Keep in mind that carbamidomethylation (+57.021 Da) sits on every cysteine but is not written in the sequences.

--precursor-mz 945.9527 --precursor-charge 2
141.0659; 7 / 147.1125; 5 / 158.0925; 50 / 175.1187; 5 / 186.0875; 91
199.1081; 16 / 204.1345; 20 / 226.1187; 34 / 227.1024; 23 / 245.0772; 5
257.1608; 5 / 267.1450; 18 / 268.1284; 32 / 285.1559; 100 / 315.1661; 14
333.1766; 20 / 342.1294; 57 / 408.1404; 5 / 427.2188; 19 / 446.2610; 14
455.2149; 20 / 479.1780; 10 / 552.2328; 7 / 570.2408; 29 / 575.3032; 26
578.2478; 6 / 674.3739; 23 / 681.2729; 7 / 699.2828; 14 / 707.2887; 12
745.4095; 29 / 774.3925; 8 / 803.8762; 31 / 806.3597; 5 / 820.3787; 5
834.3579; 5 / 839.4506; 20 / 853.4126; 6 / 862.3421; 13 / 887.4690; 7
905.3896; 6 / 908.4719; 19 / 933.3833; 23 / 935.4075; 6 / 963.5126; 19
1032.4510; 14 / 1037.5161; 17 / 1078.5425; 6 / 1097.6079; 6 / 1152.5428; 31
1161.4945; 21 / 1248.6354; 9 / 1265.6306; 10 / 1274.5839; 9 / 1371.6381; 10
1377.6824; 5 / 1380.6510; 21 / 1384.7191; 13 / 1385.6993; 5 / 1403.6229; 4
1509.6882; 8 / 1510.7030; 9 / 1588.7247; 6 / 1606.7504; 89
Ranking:
#1 NAVPEDIDEYAVEIEGK, 99%
Theoretical neutral mass: 1889.8895 Da; Mass error: +0.7 ppm; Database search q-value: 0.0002; Order not shown by the fragments: N1-A2
Peak labels: 147.1125: y1, 158.0925: a2, 186.0875: b2, 199.1081: internal PE-CO, 204.1345: y2, 227.1024: internal PE, 245.0772: internal ED, 257.1608: a3, 267.1450: b3-H2O, 268.1284: b3-NH3, 285.1559: b3, 315.1661: y3-H2O, 333.1766: y3, 342.1294: internal PED, 408.1404: internal DEY, 446.2610: y4, 455.2149: internal PEDI, 479.1780: internal DEYA, 570.2408: internal PEDID, 575.3032: y5, 674.3739: y6, 699.2828: internal PEDIDE, 745.4095: y7, 803.8762: y14²⁺, 853.4126: y15²⁺, 908.4719: y8, 1037.5161: y9, 1152.5428: y10, 1265.6306: y11, 1380.6510: y12, 1509.6882: y13, 1510.7030: y13 M+1, 1588.7247: y14-H2O, 1606.7504: y14

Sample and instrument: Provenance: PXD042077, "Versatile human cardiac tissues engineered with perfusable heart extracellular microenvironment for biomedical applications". The sample was obtained from Sus scrofa domesticus. Recorded for this sample: material: decellularized heart extracellular matrix hydrogel. The protein sample was treated with trypsin for digestion. Run on Q Exactive HF, fragmented with HCD.